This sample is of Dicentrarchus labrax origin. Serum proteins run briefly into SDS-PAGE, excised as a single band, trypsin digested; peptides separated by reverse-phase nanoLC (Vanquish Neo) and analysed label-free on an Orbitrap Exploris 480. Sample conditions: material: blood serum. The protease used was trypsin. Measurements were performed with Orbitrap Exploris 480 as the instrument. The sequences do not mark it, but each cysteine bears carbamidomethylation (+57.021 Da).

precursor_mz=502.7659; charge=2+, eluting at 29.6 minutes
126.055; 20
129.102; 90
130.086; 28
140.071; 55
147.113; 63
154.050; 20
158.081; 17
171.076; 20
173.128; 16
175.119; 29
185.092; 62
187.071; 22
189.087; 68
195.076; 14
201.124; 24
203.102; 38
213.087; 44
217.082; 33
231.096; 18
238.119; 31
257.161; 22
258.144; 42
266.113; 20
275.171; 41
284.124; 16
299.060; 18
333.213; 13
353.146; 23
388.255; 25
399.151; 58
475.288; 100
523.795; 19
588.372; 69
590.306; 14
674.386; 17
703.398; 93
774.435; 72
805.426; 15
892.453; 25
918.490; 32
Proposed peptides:
1) ETADLSLQK	99%
PTMs: none; Monoisotopic mass: 1003.5186 Da; Bond coverage: 7 of 8; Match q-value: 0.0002; Order taken from the database: E1-T2
Assigned peaks:
mz,ion
129.102,y1-H2O
130.086,y1-NH3
147.113,y1
173.128,LS-CO internal
187.071,AD internal
201.124,LS internal
203.102,a2
213.087,b2-H2O
231.096,b2
257.161,y2-H2O
258.144,y2-NH3
275.171,y2
284.124,b3-H2O
388.255,y3
399.151,b4-H2O
475.288,y4
588.372,y5
703.398,y6
774.435,y7